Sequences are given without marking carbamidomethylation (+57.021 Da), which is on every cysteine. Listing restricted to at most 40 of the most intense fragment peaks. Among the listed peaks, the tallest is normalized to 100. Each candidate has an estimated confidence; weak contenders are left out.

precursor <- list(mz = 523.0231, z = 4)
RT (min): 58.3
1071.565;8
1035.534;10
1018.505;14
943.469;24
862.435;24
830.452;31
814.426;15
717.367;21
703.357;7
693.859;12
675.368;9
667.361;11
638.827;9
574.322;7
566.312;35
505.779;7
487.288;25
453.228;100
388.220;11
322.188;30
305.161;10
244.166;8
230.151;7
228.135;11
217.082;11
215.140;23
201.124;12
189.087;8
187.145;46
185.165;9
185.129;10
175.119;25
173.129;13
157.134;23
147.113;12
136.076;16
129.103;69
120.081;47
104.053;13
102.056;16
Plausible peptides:
1. KTTGVSEDSLKEFTIMFR | 99%
PTMs: none
Chemical formula: C92H149N23O30S
Monoisotopic mass: 2088.0561 Da
Mass error: +3.4 ppm
Bond coverage: 13 of 17
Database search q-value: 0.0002
Protein match: Spectrin alpha chain, non-erythrocytic 1-like (LOC116308157, A0A6P8J9G7)
Neutral mass: 2088.063 Da
Peak identities: 175.12 y1 | 322.19 y2 | 453.23 y3 | 566.31 y4 | 667.36 y5 | 814.43 y6 | 943.47 y7 | 1071.57 y8 | 693.86 y11^2 | 230.15 b2 | 388.22 b4 | 487.29 b5 | 574.32 b6 | 703.36 b7 | 1018.51 b10 | 305.16 y2-NH3 | 675.37 a7 | 173.13 internal-SL-CO | 187.15 internal-TI-CO | 189.09 internal-SE-CO | 201.12 internal-SL | 215.14 internal-TI | 217.08 internal-SE | 102.06 Imm-E | 104.05 Imm-M | 120.08 Imm-F

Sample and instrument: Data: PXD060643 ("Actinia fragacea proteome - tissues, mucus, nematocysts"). Sampled organism(s): Actinia fragacea. The sample: extract: SDT buffer protein extract, trypsin digest. The digesting enzyme was trypsin. Peptides were fragmented with HCD and the spectra were recorded on Q Exactive HF.